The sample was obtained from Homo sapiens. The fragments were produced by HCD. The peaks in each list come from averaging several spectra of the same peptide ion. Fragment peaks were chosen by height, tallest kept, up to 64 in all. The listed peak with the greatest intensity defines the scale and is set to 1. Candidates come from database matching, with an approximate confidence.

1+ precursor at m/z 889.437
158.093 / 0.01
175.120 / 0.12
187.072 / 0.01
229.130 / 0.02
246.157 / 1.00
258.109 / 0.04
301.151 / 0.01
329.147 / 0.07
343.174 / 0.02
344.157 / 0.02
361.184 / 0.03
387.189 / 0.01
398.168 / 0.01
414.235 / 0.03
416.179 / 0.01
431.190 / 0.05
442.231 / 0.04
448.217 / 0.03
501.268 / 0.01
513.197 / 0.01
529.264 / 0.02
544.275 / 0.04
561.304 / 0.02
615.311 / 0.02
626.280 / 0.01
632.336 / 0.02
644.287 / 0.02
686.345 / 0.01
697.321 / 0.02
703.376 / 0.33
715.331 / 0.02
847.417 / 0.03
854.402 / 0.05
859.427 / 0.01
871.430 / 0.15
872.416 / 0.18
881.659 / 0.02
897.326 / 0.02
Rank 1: GEAALSDAR 0.99
Calculated monoisotopic mass: 888.4301 Da
Cleavages seen: 7 of 8
Peaks accounted for: 175.12 -> y1; 187.07 -> b2; 246.16 -> y2; 258.11 -> b3; 301.15 -> a4; 329.15 -> b4; 343.17 -> y3-H2O; 361.18 -> y3; 387.19 -> internal-ALSD; 414.24 -> a5; 431.19 -> y4-NH3; 442.23 -> b5; 448.22 -> y4; 501.27 -> a6; 529.26 -> b6; 544.28 -> y5-NH3; 561.30 -> y5; 615.31 -> y6-NH3; 626.28 -> b7-H2O; 632.34 -> y6; 644.29 -> b7; 686.35 -> y7-NH3; 697.32 -> b8-H2O; 703.38 -> y7; 715.33 -> b8; 871.43 -> prec-H2O; 872.42 -> prec-NH3